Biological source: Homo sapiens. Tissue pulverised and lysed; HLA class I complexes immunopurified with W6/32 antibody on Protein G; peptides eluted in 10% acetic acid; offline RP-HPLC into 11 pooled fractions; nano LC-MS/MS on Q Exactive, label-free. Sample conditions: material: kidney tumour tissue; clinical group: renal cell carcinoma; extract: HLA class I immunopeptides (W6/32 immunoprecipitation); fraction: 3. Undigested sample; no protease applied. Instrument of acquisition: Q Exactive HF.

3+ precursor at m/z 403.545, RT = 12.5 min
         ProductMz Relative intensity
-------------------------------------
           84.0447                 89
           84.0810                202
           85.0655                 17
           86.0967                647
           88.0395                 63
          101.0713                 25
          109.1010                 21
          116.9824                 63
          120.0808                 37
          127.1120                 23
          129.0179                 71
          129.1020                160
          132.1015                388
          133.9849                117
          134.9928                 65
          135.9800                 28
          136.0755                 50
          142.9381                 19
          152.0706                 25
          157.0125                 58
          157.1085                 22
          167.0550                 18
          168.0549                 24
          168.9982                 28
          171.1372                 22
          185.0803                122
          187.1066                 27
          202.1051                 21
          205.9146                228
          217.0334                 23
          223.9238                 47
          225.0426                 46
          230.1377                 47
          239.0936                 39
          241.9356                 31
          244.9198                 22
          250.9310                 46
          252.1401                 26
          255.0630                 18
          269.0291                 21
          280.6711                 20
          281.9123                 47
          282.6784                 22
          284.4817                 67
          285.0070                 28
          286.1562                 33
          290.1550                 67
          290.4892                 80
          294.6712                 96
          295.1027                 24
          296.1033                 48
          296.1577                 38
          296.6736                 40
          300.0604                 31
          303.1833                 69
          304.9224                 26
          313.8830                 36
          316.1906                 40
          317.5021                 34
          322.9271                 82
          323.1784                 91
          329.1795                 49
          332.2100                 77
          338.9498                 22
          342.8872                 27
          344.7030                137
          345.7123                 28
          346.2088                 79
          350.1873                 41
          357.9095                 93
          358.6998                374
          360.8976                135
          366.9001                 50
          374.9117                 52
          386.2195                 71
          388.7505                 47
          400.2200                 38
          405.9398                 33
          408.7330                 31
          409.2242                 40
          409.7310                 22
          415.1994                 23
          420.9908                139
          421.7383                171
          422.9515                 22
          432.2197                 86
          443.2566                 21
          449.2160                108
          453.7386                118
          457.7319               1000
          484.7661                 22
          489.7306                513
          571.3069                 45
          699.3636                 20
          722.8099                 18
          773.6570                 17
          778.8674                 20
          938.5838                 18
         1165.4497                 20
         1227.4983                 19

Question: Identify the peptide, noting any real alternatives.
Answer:
1. RRFQQM(+15.99)DVL [0.99]

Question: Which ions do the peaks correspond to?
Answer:
84.0447 → imm(Q-NH3)
86.0967 → imm(L/I)
88.0395 → imm(D)
101.0713 → imm(Q)
120.0808 → imm(F)
132.1015 → y1
157.1085 → b2(2+)
286.1562 → b4-NH3(2+)
294.6712 → b4(2+)
350.1873 → b5-NH3(2+)
358.6998 → b5(2+)
432.2197 → b6(2+)
489.7306 → b7(2+)
571.3069 → b4-NH3
699.3636 → b5-NH3

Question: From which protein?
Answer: TRAF2 and NCK-interacting protein kinase (TNIK, Q9UKE5), residues 1086 to 1094; the same sequence is also encoded elsewhere (other genes: 2).